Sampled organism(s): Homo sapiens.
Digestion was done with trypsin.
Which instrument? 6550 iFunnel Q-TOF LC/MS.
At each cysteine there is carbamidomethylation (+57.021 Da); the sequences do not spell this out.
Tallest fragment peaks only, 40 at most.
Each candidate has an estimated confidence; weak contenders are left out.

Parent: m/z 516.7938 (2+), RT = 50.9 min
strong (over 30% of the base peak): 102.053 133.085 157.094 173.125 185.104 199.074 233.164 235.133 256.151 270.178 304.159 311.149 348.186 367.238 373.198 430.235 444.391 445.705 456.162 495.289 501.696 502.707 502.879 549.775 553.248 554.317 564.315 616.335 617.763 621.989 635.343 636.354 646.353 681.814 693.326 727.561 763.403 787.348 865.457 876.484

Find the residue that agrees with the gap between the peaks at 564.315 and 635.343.
The separation is 71.028, consistent with alanine (A) at residue mass 71.037.

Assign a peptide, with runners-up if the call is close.
(carb)-LLQAFLER
Reliability: 90%

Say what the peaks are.
- 102.053: imm. E
- 157.094: b1
- 270.178: b2
- 304.159: y2
- 373.198: y6-H2O++
- 430.235: y7-NH3++
- 564.315: y4
- 616.335: b5
- 635.343: y5
- 763.403: y6
- 876.484: y7

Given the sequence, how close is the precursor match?
Referenced to the computed m/z of 516.7955, the error is -3.2 ppm.

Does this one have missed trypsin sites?
Zero.

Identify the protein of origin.
Exportin-2 (CSE1L, P55060), residues 707 to 714.